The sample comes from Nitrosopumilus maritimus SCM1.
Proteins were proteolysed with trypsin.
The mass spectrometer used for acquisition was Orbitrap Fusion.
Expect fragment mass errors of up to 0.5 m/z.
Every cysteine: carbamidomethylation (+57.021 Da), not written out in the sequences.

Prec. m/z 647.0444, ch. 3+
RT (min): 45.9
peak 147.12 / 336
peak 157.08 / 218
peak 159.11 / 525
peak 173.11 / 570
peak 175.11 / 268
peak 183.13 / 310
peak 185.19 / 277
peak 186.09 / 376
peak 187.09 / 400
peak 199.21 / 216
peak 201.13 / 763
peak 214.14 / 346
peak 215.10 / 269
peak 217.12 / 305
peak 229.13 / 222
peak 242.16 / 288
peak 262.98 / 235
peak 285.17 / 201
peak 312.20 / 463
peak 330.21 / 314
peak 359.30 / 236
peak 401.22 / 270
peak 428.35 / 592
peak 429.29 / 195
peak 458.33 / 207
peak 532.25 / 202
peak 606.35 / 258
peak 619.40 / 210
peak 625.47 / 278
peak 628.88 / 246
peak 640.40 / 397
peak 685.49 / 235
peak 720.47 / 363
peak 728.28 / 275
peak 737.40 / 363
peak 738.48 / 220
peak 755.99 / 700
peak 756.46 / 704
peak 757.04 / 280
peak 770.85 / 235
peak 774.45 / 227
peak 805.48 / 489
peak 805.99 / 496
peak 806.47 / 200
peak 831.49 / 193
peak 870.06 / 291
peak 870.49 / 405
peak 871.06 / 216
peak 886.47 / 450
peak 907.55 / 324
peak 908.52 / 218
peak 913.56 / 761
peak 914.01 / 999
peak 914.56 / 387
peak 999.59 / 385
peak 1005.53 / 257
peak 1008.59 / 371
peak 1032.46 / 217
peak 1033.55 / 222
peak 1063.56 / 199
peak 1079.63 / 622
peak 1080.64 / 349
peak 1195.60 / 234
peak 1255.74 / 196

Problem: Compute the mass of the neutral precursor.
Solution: Result 1938.111 Da; calc: (m/z − 1.00728) × 3.

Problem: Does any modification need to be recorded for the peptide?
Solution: No, none to report.

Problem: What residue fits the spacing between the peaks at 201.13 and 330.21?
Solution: A gap of 129.08 fits glutamate (E), residue mass 129.04.

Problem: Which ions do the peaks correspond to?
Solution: y1 at 147.12, y4 at 428.35, y8 at 886.47, y9 at 999.59, y11 at 1255.74, y13^2+ at 720.47, y14^2+ at 755.99, y16^2+ at 870.49, y17^2+ at 914.01, b2 at 201.13, b3 at 330.21, y6-NH3 at 625.47, y11-H2O^2+ at 619.40, b2-H2O at 183.13, b3-H2O at 312.20, a2 at 173.11, a4 at 401.22

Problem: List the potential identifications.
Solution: ISEVAAIQKLEDLTPLAK (almost certain)

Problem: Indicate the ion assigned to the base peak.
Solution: m/z 914.01 is labelled y17^2+, which refers to the last 17 residues (SEVAAIQKLEDLTPLAK), charge 2+.